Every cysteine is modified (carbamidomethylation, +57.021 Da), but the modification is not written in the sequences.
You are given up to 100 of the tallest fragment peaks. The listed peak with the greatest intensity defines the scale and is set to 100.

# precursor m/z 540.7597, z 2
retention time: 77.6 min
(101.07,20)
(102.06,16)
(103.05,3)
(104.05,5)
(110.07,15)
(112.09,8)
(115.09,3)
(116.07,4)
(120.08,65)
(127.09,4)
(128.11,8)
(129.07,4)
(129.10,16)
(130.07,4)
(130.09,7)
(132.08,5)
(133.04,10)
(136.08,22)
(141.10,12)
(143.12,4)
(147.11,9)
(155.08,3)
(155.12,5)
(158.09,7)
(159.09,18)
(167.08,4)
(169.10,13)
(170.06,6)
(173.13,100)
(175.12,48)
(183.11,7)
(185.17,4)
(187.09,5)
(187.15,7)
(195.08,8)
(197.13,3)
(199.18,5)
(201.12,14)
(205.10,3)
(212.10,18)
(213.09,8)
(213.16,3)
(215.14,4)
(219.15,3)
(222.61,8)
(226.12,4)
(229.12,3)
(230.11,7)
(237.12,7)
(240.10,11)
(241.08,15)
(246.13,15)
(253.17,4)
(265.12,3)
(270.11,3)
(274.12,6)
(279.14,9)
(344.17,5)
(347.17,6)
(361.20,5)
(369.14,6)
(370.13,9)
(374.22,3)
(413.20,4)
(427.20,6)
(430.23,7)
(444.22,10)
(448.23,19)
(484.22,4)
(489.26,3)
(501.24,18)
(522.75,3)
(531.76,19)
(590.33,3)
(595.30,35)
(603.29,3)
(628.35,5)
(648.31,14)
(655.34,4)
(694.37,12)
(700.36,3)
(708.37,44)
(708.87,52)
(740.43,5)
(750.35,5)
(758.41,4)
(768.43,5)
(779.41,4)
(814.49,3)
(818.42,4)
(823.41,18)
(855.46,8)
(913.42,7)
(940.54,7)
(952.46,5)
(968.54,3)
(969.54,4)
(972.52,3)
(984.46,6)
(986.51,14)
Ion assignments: y1 = 175.12; y2 = 361.20; y3 = 448.23; y4 = 595.30; y5 = 694.37; y6 = 823.41; y7 = 952.46; y1-NH3 = 158.09; y2-NH3 = 344.17; y3-H2O = 430.23; b2-H2O = 240.10; b2-NH3 = 241.08; b3-H2O = 369.14; b3-NH3 = 370.13; a1 = 101.07; a2 = 230.11; prec-H2O^2 = 531.76; E immonium = 102.06; R-NH3 immonium = 112.09; F immonium = 120.08; W immonium = 159.09
Best hit: QEEVFSWR
Estimated probability: 0.99
Modified residues: none; Elemental formula: C49H69N13O15; Mass error: +1.1 ppm; Cleavages seen: 7 of 7; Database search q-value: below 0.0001; Source protein: Succinate--CoA ligase [ADP-forming] subunit beta, mitochondrial (LSC2, A0A1D8PTB5); Protein's organism: Candida albicans; Observed mass: 1079.505 Da
Further peaks fit a co-eluting peptide: TVCLRPAGIFGPGDR, charge 3, m/z 539.29; its peaks: b2 = 201.12; y3 = 347.17; y4 = 444.22; y5 = 501.24; y6 = 648.31; y8 = 818.42; b8 = 855.46; b9 = 968.54; y10 = 986.51

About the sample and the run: Sample species: Candida albicans. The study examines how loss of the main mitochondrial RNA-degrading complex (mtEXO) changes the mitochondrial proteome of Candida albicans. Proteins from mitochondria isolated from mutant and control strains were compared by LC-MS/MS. The sample: material: isolated mitochondria; extract: FASP trypsin digest. Proteins were subjected to digestion with trypsin. Setup: LTQ Orbitrap Elite, HCD.